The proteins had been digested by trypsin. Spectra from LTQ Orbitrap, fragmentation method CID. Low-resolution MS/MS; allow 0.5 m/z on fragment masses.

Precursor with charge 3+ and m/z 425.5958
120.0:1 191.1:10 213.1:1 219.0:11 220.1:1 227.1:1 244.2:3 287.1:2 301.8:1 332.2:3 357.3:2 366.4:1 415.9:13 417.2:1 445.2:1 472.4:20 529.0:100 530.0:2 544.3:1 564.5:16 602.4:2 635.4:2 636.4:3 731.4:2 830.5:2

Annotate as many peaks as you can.
y9 2+ at 529.0, y8 2+ at 472.4, y10 2+ at 564.5, y7 2+ at 415.9, b2 at 219.0, a2 at 191.1, y4 2+ at 244.2, b3 at 332.2, y7 at 830.5, y6 at 731.4, b4 at 445.2, b5 at 544.3

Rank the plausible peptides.
FALLVEDLKVK
How sure: 0.99
Other candidates: nothing close

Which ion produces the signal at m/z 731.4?
The ion observed at m/z 731.4 is y6. It represents the last 6 residues (EDLKVK), charge 1+.

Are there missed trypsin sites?
The number of missed sites is 1: after K9.

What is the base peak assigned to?
m/z 529.0 is assigned as y9 2+, that is, the last 9 residues (LLVEDLKVK), charge 2+.

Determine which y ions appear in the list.
y4, y6, y7, y8, y9 and y10.